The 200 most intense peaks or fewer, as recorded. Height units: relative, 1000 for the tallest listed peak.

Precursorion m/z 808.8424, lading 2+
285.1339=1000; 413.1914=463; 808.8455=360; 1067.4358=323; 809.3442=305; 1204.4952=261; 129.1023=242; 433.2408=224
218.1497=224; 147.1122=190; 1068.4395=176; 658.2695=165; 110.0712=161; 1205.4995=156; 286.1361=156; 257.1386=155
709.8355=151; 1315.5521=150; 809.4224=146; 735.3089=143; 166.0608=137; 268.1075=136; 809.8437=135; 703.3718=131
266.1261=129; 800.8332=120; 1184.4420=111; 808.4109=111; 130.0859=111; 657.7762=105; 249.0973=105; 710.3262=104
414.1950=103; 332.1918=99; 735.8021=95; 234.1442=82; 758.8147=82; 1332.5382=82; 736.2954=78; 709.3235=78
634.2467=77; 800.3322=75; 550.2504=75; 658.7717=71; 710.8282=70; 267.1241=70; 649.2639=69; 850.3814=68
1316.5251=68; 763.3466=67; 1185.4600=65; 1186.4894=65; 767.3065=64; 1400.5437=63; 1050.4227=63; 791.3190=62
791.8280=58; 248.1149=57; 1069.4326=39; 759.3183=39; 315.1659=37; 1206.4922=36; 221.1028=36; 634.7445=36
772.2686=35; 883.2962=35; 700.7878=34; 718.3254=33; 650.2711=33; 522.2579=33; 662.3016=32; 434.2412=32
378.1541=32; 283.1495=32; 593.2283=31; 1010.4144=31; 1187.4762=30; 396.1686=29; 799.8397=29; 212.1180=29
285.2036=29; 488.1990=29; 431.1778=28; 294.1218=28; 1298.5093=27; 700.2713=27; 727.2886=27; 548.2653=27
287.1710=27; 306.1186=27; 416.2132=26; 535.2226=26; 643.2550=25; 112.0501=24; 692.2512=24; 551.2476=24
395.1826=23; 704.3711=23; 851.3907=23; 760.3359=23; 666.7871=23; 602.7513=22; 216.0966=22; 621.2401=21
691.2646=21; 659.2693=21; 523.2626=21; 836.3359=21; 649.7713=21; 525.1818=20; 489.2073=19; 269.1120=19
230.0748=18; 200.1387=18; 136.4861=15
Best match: FHQHGC(cam)STNDTNAK
Reliability: near certain, 99%
Modified residues: carbamidomethylation on C6
Chemical formula: C65H97N23O24S
Monoisotopic mass: 1615.6798 Da
Error: -5.9 ppm
Organism: Homo sapiens
Matched peaks:
* 147.1122 = y(1)
* 218.1497 = y(2)
* 332.1918 = y(3)
* 433.2408 = y(4)
* 548.2653 = y(5)
* 662.3016 = y(6)
* 763.3466 = y(7)
* 850.3814 = y(8)
* 1010.4144 = y(9)
* 1067.4358 = y(10)
* 1204.4952 = y(11)
* 602.7513 = y(11)²⁺
* 1332.5382 = y(12)
* 666.7871 = y(12)²⁺
* 735.3089 = y(13)²⁺
* 285.1339 = b(2)
* 413.1914 = b(3)
* 550.2504 = b(4)
* 767.3065 = b(6)
* 535.2226 = b(9)²⁺
* 1184.4420 = b(10)
* 643.2550 = b(11)²⁺
* 700.2713 = b(12)²⁺
* 129.1023 = y(1)-H2O
* 130.0859 = y(1)-NH3
* 200.1387 = y(2)-H2O
* 315.1659 = y(3)-NH3
* 416.2132 = y(4)-NH3
* 1050.4227 = y(10)-NH3
* 1186.4894 = y(11)-H2O
* 1187.4762 = y(11)-NH3
* 657.7762 = y(12)-H2O²⁺
* 658.2695 = y(12)-NH3²⁺
* 267.1241 = b(2)-H2O
* 395.1826 = b(3)-H2O
* 396.1686 = b(3)-NH3
* 634.2467 = b(11)-H2O²⁺
* 691.2646 = b(12)-H2O²⁺
* 727.2886 = b(13)-NH3²⁺
* 257.1386 = a(2)
* 522.2579 = a(4)
* 799.8397 = parent-H2O²⁺
* 800.3322 = parent-NH3²⁺
* 808.8455 = parent²⁺
* 216.0966 = internal TN
* 230.0748 = internal ND
* 266.1261 = internal HQ
* 110.0712 = imm(H)
* 286.1361 = b(2)+i
* 414.1950 = b(3)+i
* 434.2412 = y(4)+i
* 523.2626 = a(4)+i
* 634.7445 = b(11)-H2O²⁺+i
* 658.7717 = y(12)-NH3²⁺+i
* 659.2693 = y(12)-NH3²⁺+2i
* 800.8332 = parent-NH3²⁺+i
* 809.3442 = parent²⁺+i
* 809.8437 = parent²⁺+2i
* 851.3907 = y(8)+i
* 1068.4395 = y(10)+i
* 1205.4995 = y(11)+i

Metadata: Sampled organism(s): Homo sapiens. Conditions of this sample: run type: fraction series; strain: MHCC97H; material: cells; health: hepatocellular carcinoma; method: Q Exactive, data-dependent LC-MS/MS. Fragmentation used: HCD.